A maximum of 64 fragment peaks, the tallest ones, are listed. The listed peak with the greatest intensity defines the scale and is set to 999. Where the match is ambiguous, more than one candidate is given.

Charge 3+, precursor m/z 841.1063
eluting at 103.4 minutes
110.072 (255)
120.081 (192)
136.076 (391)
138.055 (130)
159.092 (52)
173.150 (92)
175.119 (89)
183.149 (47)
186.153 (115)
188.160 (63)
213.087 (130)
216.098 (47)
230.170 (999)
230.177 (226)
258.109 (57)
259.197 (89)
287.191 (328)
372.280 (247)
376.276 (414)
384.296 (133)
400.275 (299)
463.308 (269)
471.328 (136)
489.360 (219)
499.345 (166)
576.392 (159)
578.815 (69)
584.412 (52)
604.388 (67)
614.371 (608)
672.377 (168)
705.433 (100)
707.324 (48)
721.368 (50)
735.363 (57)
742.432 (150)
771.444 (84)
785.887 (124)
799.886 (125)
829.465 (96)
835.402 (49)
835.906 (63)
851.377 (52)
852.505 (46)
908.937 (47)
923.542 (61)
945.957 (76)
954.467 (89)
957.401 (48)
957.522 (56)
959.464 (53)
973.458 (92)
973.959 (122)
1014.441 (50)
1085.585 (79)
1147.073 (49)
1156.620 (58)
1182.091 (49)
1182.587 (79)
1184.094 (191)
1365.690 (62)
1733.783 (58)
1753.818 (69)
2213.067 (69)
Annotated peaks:
mz,ion
230.170,tag ion
614.371,b4
376.276,y1
136.076,immonium Y
287.191,b1
400.275,b2
463.308,y2
372.280,a2
120.081,immonium F
499.345,b3
576.392,y3
742.432,b5
705.433,y4
829.465,b6
259.197,a1
954.467,y14²⁺
1085.585,b8
945.957,y14-NH3²⁺
1365.690,y9
923.542,y6
1156.620,b9
957.522,b7
216.098,QS internal
852.505,y5
Best hit: (+229.16)-GIVDQSQQAYQEAFEISK(+229.16) + a sodium ion in place of a proton (+21.982 Da) (site open)
Match probability: 0.90
Species: Homo sapiens
Observed mass: 2520.297 Da

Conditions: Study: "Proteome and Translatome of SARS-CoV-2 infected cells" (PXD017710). The sample derives from Homo sapiens. Recorded for this sample: run type: fraction series; material: cells; fraction: 3. Cleavage enzyme: trypsin. Instrument = Q Exactive HF; fragmentation = HCD.